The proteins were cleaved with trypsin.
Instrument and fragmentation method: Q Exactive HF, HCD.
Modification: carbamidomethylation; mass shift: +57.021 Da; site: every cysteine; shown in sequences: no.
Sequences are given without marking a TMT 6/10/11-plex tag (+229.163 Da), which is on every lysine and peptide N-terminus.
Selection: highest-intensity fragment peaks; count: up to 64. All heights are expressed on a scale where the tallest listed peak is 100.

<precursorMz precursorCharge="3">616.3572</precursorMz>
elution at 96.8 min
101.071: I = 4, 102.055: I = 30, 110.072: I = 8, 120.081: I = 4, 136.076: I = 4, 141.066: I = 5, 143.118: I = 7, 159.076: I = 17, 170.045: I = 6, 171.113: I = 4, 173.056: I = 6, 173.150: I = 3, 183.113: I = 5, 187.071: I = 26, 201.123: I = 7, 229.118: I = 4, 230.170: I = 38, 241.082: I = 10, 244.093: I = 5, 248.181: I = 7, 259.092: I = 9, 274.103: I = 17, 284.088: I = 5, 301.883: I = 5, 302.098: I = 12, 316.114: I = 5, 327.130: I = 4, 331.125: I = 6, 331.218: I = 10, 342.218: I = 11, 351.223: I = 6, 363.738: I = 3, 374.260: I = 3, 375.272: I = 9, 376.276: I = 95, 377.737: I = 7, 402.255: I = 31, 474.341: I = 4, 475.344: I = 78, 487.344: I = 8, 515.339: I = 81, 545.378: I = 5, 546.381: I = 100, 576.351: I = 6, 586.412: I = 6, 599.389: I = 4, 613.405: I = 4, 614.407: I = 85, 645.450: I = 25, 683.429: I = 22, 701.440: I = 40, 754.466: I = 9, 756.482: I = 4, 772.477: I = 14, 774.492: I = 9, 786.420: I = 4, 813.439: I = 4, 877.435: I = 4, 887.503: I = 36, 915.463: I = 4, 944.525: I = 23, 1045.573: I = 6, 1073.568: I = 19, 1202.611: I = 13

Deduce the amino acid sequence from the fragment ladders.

For precursor m/z 616.3572 and charge 3+: neutral mass 1846.050 Da.

In the y series, reading runs from the C-terminus and begins at water plus a proton (19.018):
y1 376.276: +357.258 = K(+229.16)
y2 475.344: +99.068 = V
y3 546.381: +71.037 = A
y4 645.450: +99.069 = V
y5 774.492: +129.042 = E
Gap between the last y ion and the whole peptide (MH+): 1072.57 = a gap, left open

b ions: N-terminus first, starting mass one proton (1.007):
b1 331.218: +330.211 = T with the terminal +229.16
b2 402.255: +71.037 = A
b3 515.339: +113.084 = L/I
b4 614.407: +99.068 = V
b5 701.440: +87.033 = S
b6 772.477: +71.037 = A
b7 887.503: +115.026 = D
b8 944.525: +57.022 = G
b9 1073.568: +129.043 = E
b10 1202.611: +129.043 = E

Peptide matched to the spectrum: TALVSADGEEVAVK, computed mass 1846.045 Da. The masses do not tell L from I, so that choice is not read from the ladders.

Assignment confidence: very high
Assignments:
102.055,imm. E
141.066,SA-H2O internal
143.118,VA-CO internal
159.076,SA internal
171.113,VA internal
173.056,DG internal
187.071,AD internal
201.123,EV-CO internal
229.118,EV internal
230.170,intact tag
241.082,EE-H2O internal
244.093,ADG internal
259.092,EE internal
274.103,SAD internal
284.088,DGE-H2O internal
302.098,DGE internal
316.114,GEE internal
331.125,SADG internal
331.218,b1
374.260,a2
376.276,y1
402.255,b2
475.344,y2
487.344,a3
515.339,b3
546.381,y3
586.412,a4
614.407,b4
645.450,y4
683.429,b5-H2O
701.440,b5
754.466,b6-H2O
756.482,y5-H2O
772.477,b6
774.492,y5
887.503,b7
944.525,b8
1045.573,a9
1073.568,b9
1202.611,b10